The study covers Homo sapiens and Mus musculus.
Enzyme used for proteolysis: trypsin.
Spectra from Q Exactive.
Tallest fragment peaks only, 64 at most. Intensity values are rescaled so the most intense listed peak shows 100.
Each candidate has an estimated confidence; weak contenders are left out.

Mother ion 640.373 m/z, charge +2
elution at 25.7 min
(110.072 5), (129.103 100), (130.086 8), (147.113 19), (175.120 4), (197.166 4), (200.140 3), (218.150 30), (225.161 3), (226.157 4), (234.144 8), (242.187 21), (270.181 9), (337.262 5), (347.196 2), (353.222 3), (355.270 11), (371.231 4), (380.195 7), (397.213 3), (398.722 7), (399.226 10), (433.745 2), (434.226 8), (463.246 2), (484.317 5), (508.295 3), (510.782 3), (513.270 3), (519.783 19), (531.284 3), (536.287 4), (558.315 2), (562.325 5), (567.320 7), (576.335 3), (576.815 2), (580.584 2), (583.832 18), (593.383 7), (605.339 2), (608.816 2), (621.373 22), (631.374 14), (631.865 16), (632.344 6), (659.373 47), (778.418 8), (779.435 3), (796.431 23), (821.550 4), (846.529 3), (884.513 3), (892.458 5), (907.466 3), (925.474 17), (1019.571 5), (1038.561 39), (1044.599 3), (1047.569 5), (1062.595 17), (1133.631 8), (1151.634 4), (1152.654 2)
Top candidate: LKLEHPKSEAK
How sure: 99%
Modified residues: none; Matched intensity: 82%; From protein: [Pyruvate dehydrogenase [acetyl-transferring]]-phosphatase 1, mitochondrial (PDP1, Q9P0J1); Location: 325-335; Organism: Homo sapiens; Residues whose order the peaks leave open: none
Fragment assignments:
* 129.103 = y1-H2O
* 659.373 = y6
* 1038.561 = y9
* 218.150 = y2
* 796.431 = y7
* 621.373 = b5
* 242.187 = b2
* 519.783 = y9++
* 147.113 = y1
* 583.832 = y10++
* 925.474 = y8
* 1062.595 = b9
* 631.865 = precursor-NH3++
* 631.374 = precursor-H2O++
* 355.270 = b3
* 130.086 = y1-NH3
* 778.418 = y7-H2O
* 434.226 = y4
* 1133.631 = b10
* 567.320 = b10++
* 398.722 = y7++
* 380.195 = int. LEH
* 337.262 = b3-H2O
* 484.317 = b4
* 110.072 = imm(H)
* 562.325 = y5
* 371.231 = int. KLE
* 226.157 = int. PK
* 846.529 = b7
* 513.270 = int. PKSEA
* 200.140 = y2-H2O
* 510.782 = y9-H2O++
* 225.161 = b2-NH3
* 907.466 = y8-H2O
* 347.196 = y3
* 558.315 = b10-H2O++
* 463.246 = y8++